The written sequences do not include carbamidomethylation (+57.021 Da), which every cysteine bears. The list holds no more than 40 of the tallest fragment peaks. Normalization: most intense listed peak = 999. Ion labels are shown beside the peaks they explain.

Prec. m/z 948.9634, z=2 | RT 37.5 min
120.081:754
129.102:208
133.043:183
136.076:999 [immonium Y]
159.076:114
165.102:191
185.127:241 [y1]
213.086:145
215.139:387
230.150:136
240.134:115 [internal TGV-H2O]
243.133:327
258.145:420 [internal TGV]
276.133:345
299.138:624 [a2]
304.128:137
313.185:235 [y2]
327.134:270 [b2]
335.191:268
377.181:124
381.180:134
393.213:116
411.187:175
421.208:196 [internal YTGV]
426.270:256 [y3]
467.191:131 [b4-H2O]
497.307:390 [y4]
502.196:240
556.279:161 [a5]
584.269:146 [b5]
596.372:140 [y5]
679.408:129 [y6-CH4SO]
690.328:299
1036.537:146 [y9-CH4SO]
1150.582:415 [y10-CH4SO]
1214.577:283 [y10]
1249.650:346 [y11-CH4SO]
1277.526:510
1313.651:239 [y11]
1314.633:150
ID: YYTGVVNNNEM[+15.9949]VALQR[+10.0083] (99%)
Formula: C75[13C]6H127N19[15N]4O27S
Precursor error: +2.5 ppm
Explained intensity: 54%
Backbone bonds with an ion: 8 of 15
Organism: Homo sapiens
Order not shown by the fragments: T3-V5, N7-M11

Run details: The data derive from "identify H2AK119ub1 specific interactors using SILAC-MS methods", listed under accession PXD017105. Taxonomy: Homo sapiens. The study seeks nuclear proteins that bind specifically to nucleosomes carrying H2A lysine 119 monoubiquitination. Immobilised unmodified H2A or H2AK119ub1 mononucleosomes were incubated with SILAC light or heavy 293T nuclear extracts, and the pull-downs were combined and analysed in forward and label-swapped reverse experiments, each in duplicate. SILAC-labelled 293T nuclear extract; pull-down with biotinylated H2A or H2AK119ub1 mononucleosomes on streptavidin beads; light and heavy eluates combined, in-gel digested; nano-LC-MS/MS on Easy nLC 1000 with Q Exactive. The sample: strain: HEK293T; material: nuclear extract pull-down; extract: mononucleosome pull-down, in-gel digest; bait: H2AK119ub1 mononucleosome and unmodified H2A mononucleosome mixed. Enzyme: trypsin. Data were collected with HCD fragmentation on Q Exactive.